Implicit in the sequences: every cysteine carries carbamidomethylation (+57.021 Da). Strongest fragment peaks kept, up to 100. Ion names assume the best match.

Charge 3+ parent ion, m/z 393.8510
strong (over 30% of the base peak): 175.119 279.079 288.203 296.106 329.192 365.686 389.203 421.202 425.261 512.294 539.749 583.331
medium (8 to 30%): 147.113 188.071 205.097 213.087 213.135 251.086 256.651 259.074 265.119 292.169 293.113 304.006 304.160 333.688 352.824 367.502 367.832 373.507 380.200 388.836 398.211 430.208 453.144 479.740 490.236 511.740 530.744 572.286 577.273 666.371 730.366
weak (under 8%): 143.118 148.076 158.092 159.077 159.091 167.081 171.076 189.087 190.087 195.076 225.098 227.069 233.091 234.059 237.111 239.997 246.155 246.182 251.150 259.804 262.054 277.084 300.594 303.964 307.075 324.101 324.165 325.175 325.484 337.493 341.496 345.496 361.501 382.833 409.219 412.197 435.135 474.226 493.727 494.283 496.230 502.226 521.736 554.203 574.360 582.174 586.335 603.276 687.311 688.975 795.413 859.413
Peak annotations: 175.119: y1 +R, 304.160: y2 +E, 490.236: y3 +W, 577.273: y4 +S, 496.230: y7^2 +REE, 539.749: y8^2 +S, 189.087: b2 +TS, 474.226: b4 +RE, 603.276: b5 +E, 158.092: y1-NH3, 237.111: y3-NH3^2, 530.744: y8-H2O^2, 171.076: b2-H2O, 159.091: immonium W
Top candidate: TSREESWER [highly likely]
Modified residues: none
Calculated monoisotopic mass: 1178.5316 Da
Precursor error: -0.4 ppm
Matched intensity: 14%
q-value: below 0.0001
Source protein: Luc7-like protein (LUC7L, A0A3Q1MTQ0)
Location: 490-498
Species: Bos taurus
Further peaks fit a co-eluting peptide: CYEM[Oxidation]ASHLR, 3+, precursor 394.84. Ions: 288.203: y2, 324.101: b2, 425.261: y3, 453.144: b3, 512.294: y4, 583.331: y5, 730.366: y6, 859.413: y7

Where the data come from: Species of origin: Bos taurus. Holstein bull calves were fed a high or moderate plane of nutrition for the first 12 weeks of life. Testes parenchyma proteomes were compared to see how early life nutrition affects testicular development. The sample was digested using trypsin. Instrument: Q Exactive; fragmentation: HCD.